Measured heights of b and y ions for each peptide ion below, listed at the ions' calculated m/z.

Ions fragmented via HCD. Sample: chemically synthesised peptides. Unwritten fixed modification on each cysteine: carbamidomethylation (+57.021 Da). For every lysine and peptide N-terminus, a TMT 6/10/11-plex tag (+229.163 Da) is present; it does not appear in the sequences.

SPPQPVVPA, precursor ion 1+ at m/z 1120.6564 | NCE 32
(187.108 m/z, 10) y2
(286.176 m/z, 3) y3
(317.202 m/z, 26) b1
(414.255 m/z, 4) b2
(482.297 m/z, 8) y5
(511.308 m/z, 2) b3
(610.356 m/z, 2) y6
(639.366 m/z, 83) b4
(707.409 m/z, 2) y7
(736.419 m/z, 5) b5
(804.461 m/z, 100) y8
(835.488 m/z, 62) b6
(934.556 m/z, 74) b7
(1031.609 m/z, 1) b8

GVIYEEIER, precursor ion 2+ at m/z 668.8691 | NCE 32
(175.119 m/z, 91) y1
(287.192 m/z, 12) b1
(304.162 m/z, 5) y2
(386.260 m/z, 26) b2
(417.246 m/z, 23) y3
(499.344 m/z, 35) b3
(546.288 m/z, 21) y4
(662.407 m/z, 32) b4
(675.331 m/z, 7) y5
(791.450 m/z, 50) b5
(838.394 m/z, 20) y6
(920.493 m/z, 100) b6
(951.478 m/z, 30) y7
(1033.577 m/z, 28) b7
(1050.547 m/z, 11) y8
(1162.619 m/z, 44) b8

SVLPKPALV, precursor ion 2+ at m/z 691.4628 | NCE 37
(231.170 m/z, 9) y2
(317.202 m/z, 44) b1
(399.260 m/z, 17) y4
(416.271 m/z, 74) b2
(483.831 m/z, 1) y7(2+)
(492.336 m/z, 96) b5(2+)
(529.355 m/z, 100) b3
(540.863 m/z, 5) b6(2+)
(576.381 m/z, 87) b7(2+)
(626.407 m/z, 4) b4
(632.923 m/z, 54) b8(2+)
(756.518 m/z, 8) y5
(853.571 m/z, 82) y6
(966.655 m/z, 21) y7
(983.665 m/z, 5) b5
(1065.723 m/z, 6) y8

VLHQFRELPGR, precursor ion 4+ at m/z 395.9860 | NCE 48
(165.100 m/z, 4) y3(2+)
(175.119 m/z, 37) y1
(232.140 m/z, 12) y2
(290.194 m/z, 3) b3(2+)
(329.193 m/z, 39) y3
(329.239 m/z, 100) b1
(354.224 m/z, 4) b4(2+)
(364.214 m/z, 1) y6(2+)
(427.758 m/z, 1) b5(2+)
(437.748 m/z, 3) y7(2+)
(442.323 m/z, 37) b2
(501.778 m/z, 2) y8(2+)
(570.307 m/z, 1) y9(2+)
(571.320 m/z, 8) y5
(579.382 m/z, 6) b3